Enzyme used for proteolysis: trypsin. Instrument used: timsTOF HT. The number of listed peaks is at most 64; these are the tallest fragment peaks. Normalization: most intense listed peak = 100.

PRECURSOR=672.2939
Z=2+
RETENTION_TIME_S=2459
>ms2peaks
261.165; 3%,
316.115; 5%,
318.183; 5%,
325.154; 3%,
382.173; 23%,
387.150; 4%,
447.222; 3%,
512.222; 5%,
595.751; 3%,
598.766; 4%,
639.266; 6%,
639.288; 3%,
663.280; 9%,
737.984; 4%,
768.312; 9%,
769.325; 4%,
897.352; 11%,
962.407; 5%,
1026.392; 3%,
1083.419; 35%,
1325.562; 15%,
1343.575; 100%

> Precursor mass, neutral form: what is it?
Multiplying (m/z − 1.00728) by 2 gives a neutral mass of 1342.573 Da.

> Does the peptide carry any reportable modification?
No modifications to list.

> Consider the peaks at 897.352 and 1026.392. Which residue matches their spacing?
Delta = 129.040; match: glutamate (E) (residue mass 129.043).

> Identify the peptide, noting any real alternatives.
FLGEEEQEPEH (99%)

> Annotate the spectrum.
261.165 is b2, 316.115 is int(GEE), 318.183 is b3, 382.173 is y3, 387.150 is int(EEQ), 447.222 is b4, 598.766 is y10^2, 639.266 is y5, 663.280 is precursor-18^2, 768.312 is y6, 897.352 is y7, 962.407 is b8, 1026.392 is y8, 1083.419 is y9, 1343.575 is precursor

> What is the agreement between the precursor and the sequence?
The calculated m/z is 672.2911, so the error is +4.1 ppm.

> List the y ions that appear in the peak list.
y3, y5, y6, y7, y8, y9 and y10.

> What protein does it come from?
Virion protein (A0A6M4B745, Pseudomonas phage), residues 234 to 244.